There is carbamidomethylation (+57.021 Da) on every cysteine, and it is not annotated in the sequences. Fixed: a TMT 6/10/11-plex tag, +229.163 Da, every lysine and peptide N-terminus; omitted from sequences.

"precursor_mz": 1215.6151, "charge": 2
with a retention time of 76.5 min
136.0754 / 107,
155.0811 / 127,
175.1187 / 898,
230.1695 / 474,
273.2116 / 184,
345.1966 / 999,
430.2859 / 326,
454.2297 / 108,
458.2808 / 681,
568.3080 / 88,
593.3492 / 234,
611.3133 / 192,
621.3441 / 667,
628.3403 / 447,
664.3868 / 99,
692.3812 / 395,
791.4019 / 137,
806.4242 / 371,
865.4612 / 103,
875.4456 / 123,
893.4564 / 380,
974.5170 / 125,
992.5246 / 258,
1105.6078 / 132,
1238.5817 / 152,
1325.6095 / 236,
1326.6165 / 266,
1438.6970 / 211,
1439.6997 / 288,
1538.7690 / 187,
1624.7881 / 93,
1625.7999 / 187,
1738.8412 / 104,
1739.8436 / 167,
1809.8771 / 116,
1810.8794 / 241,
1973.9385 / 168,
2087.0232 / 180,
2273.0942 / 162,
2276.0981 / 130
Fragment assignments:
175.1187,y1
628.3403,y6
791.4019,y7
1238.5817,y12
1325.6095,y13
1438.6970,y14
1624.7881,y16
1738.8412,y17
1809.8771,y18
345.1966,b1
458.2808,b2
621.3441,b3
692.3812,b4
806.4242,b5
893.4564,b6
992.5246,b7
1105.6078,b8
611.3133,y6-NH3
875.4456,b6-H2O
974.5170,b7-H2O
430.2859,a2
593.3492,a3
664.3868,a4
865.4612,a6
155.0811,int. PG
454.2297,int. PGIAD
136.0754,Imm-Y
230.1695,intact tag
1326.6165,y13 iso1
1439.6997,y14 iso1
1739.8436,y17 iso1
1810.8794,y18 iso1
Possible peptides:
* DLYANSVLSGGTTMYPGIADR	firm
Elemental formula: C103[13C]4H169N26[15N]O35S
Matched intensity: 88%
Backbone bonds with an ion: 12 of 20
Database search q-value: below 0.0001
Taxon: Drosophila melanogaster
Observed mass: 2429.216 Da
Order not fixed by the main ion series: G10-M14, P16-D20

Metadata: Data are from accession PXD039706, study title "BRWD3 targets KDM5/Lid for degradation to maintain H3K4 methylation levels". The sample under study is from Drosophila melanogaster. Sample conditions: material: embryos; time: 18-24 h after egg laying; extract: anti-HA immunoprecipitation; mixed conditions: BRWD3-HA IP and Oregon-R control IP, 3 replicates each. Digested with trypsin. Instrument: Orbitrap Fusion, HCD.